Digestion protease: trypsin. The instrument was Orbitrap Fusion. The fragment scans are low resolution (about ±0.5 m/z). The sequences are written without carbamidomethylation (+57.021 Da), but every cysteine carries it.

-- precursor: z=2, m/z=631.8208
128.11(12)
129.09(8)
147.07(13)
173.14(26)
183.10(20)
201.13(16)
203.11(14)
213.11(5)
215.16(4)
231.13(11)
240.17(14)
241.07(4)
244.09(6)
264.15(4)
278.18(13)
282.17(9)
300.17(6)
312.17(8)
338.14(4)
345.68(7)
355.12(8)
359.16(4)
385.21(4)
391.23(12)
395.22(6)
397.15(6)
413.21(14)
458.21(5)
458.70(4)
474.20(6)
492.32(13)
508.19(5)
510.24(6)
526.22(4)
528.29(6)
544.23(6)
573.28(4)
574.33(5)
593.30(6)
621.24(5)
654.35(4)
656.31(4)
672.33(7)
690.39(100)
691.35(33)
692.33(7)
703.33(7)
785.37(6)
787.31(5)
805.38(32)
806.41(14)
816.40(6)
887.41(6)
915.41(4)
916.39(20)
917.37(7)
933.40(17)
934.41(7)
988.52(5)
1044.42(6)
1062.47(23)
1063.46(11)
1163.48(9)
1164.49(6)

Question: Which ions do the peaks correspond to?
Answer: y1 at 147.07, y2 at 278.18, y3 at 391.23, y4 at 492.32, y5 at 593.30, y6 at 690.39, y6²⁺ at 345.68, y7 at 805.38, y8 at 933.40, y9 at 1062.47, y10 at 1163.48, b2 at 201.13, b4 at 458.21, b5 at 573.28, y4-H2O at 474.20, y6-H2O at 672.33, y7-H2O at 787.31, y8-H2O at 915.41, y8-NH3 at 916.39, y9-H2O at 1044.42, b2-H2O at 183.10, b3-H2O at 312.17, a2 at 173.14, y6 isotope at 691.35, y7 isotope at 806.41, y8-NH3 isotope at 917.37, y8 isotope at 934.41, y9 isotope at 1063.46, y10 isotope at 1164.49

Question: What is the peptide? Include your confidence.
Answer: {"VTEQDPTTLMK": "very high, 99%"}

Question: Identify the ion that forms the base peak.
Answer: The ion observed at m/z 690.39 is y6. It represents the last 6 residues (PTTLMK), charge 1+.

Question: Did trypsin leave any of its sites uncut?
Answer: Zero missed sites.